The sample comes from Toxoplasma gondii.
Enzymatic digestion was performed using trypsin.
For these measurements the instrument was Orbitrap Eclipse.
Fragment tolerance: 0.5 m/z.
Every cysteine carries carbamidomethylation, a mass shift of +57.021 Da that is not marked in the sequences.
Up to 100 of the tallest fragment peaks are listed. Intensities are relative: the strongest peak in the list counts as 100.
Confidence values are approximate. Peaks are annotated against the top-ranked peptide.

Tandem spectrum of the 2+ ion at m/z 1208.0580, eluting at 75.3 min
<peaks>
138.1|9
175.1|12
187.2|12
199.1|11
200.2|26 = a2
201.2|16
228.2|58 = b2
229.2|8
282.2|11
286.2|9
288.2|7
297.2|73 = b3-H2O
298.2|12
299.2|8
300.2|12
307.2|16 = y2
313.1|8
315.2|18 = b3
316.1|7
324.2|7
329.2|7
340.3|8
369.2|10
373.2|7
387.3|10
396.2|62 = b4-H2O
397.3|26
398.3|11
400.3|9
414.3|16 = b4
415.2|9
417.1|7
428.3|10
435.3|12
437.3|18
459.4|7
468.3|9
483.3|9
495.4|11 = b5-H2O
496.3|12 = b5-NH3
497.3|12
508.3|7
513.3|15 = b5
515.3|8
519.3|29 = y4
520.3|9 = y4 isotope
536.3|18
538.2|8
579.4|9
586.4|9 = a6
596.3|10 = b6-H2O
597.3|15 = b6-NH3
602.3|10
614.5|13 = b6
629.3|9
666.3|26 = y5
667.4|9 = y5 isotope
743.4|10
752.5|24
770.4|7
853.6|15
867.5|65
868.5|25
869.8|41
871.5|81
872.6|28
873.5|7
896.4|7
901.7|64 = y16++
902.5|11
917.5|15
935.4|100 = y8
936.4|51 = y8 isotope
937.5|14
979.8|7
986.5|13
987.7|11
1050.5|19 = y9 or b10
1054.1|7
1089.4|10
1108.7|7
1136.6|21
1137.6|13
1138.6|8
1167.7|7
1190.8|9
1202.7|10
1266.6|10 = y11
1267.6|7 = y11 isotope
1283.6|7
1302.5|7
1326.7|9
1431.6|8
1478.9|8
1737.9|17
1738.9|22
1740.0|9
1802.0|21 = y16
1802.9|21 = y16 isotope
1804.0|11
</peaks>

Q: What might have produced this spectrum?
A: NLSVVTPPELVTDDPGDM(ox)PDCK
Probability: 0.99
Not ruled out: none

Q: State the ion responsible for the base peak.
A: m/z 935.4 represents y8, namely the last 8 residues (PGDMPDCK), charge 1+.

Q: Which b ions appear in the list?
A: b2, b3, b4, b5 and b6.

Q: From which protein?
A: glutamate dehydrogenase (NADP(+)) (TGME49_293180, A0A125YZM4), residues 95 to 116.